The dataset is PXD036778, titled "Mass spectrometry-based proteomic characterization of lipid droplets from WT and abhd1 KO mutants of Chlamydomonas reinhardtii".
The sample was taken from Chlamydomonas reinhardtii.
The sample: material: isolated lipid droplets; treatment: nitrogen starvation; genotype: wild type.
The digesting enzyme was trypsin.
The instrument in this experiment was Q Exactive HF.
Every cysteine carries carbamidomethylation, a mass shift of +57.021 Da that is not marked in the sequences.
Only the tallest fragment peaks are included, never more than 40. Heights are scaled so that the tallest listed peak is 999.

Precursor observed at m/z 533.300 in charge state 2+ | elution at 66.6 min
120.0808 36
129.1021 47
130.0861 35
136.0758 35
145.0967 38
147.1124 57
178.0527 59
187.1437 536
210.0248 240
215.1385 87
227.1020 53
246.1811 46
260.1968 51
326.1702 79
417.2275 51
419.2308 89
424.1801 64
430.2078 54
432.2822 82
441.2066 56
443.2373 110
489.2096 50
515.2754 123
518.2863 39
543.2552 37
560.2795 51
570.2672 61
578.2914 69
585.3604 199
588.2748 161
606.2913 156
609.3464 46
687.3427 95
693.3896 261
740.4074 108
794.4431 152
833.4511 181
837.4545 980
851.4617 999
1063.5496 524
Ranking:
* TLGTGGFSVVK, probability 99%
Modifications: none | Calculated monoisotopic mass: 1064.5866 Da | Bonds covered: 6 of 10 | Organism: Chlamydomonas reinhardtii | Observed mass: 1064.585 Da
Labelled peaks: 147.1124 y1+ | 246.1811 y2+ | 432.2822 y4+ | 693.3896 y7+ | 794.4431 y8+ | 851.4617 y9+ | 215.1385 b2+ | 129.1021 y1-H2O+ | 130.0861 y1-NH3+ | 833.4511 y9-H2O+ | 417.2275 y9-H2O++ | 187.1437 a2+ | 120.0808 Imm-F